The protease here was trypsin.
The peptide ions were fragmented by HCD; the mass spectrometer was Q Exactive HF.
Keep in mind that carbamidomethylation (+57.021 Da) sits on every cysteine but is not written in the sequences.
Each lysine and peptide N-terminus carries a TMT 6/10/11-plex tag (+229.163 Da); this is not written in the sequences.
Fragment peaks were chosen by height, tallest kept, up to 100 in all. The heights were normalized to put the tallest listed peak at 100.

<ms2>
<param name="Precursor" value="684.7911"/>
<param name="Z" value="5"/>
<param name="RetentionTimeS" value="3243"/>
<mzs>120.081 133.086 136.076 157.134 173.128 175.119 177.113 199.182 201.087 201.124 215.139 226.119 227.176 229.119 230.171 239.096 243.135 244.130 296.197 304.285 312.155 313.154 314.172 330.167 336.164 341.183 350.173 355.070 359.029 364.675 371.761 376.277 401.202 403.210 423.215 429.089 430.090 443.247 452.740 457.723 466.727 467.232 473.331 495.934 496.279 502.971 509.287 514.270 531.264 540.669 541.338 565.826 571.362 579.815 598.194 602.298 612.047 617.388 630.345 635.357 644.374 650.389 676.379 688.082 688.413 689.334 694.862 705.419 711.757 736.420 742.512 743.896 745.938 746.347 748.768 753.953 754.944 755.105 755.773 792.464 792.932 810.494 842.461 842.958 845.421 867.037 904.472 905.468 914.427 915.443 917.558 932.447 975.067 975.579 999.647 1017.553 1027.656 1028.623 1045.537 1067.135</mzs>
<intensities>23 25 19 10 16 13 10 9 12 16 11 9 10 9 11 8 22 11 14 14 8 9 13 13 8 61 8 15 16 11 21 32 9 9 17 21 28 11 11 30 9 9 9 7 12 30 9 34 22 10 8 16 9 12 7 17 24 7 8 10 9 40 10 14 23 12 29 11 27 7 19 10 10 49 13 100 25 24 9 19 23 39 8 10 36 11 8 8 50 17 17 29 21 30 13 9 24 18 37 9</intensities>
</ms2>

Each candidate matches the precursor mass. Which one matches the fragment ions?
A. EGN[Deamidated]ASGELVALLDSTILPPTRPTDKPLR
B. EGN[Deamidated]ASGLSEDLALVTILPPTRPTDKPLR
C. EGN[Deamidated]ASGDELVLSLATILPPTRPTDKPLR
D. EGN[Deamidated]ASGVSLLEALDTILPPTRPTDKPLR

D, i.e. EGN[Deamidated]ASGVSLLEALDTILPPTRPTDKPLR.

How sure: 95%
What each peak is: y1 = 175.12 | SGV-H2O internal = 226.12 | intact tag = 230.17 | SGV internal = 244.13 | LDT-H2O internal = 312.16 | LEA internal = 314.17 | LDT internal = 330.17 | y4^2 = 371.76 | ALDT internal = 401.20 | SLLE internal = 443.25 | y11^3 = 502.97 | b3 = 531.26 | y12^3 = 540.67 | b4 = 602.30 | y14^3 = 612.05 | y15^3 = 650.39 | y16^3 = 688.08 | y16^3 M+1 = 688.41 | b5 = 689.33 | y10^2 = 705.42 | y17^3 = 711.76 | y4 = 742.51 | b6 = 746.35 | y11^2 = 753.95 | y19^3 = 792.46 | y12^2 = 810.49 | b7 = 845.42 | y13^2 = 867.04 | b8-H2O = 914.43 | b8-NH3 = 915.44 | y14^2 = 917.56 | b8 = 932.45 | y15^2 = 975.07 | b9 = 1045.54 | y17^2 = 1067.14